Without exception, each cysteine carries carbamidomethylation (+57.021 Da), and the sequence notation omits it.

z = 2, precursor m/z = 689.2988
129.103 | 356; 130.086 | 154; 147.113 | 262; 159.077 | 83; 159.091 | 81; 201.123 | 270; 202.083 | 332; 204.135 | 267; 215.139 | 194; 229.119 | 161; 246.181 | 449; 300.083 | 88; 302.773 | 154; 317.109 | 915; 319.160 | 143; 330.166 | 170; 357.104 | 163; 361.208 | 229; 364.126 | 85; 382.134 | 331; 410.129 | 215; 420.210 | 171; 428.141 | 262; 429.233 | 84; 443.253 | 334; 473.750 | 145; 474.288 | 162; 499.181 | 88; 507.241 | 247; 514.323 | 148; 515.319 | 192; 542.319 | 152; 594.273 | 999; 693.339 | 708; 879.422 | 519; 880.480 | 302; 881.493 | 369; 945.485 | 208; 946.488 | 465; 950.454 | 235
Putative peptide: ASN(-17.03)GDAWVSSTDGK
Confidence: leaning
Peak labels:
129.103 | 356 <y1-H2O>; 130.086 | 154 <y1-NH3>; 147.113 | 262 <y1>; 159.077 | 83 <b2>; 159.091 | 81 <Imm-W>; 201.123 | 270 <unknown>; 202.083 | 332 <unknown>; 204.135 | 267 <y2>; 215.139 | 194 <unknown>; 229.119 | 161 <unknown>; 246.181 | 449 <unknown>; 300.083 | 88 <unknown>; 302.773 | 154 <unknown>; 317.109 | 915 <unknown>; 319.160 | 143 <y3>; 330.166 | 170 <unknown>; 357.104 | 163 <int SN(-17.03)GD>; 361.208 | 229 <unknown>; 364.126 | 85 <unknown>; 382.134 | 331 <unknown>; 410.129 | 215 <b5-H2O>; 420.210 | 171 <y4>; 428.141 | 262 <b5>; 429.233 | 84 <unknown>; 443.253 | 334 <unknown>; 473.750 | 145 <unknown>; 474.288 | 162 <unknown>; 499.181 | 88 <b6>; 507.241 | 247 <y5>; 514.323 | 148 <unknown>; 515.319 | 192 <unknown>; 542.319 | 152 <unknown>; 594.273 | 999 <y6>; 693.339 | 708 <y7>; 879.422 | 519 <y8>; 880.480 | 302 <unknown>; 881.493 | 369 <unknown>; 945.485 | 208 <unknown>; 946.488 | 465 <unknown>; 950.454 | 235 <y9>

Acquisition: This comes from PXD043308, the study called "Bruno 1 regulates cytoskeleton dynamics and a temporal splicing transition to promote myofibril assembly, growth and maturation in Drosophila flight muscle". Biological source: Drosophila melanogaster. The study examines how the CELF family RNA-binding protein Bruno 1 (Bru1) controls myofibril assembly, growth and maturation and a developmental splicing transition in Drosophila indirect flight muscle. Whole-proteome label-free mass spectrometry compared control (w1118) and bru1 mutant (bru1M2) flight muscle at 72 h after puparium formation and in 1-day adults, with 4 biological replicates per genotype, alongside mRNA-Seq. Conditions of this sample: material: flight muscle. The peptides come from proteins digested with trypsin. Precursors were fragmented using HCD; instrument: Q Exactive HF.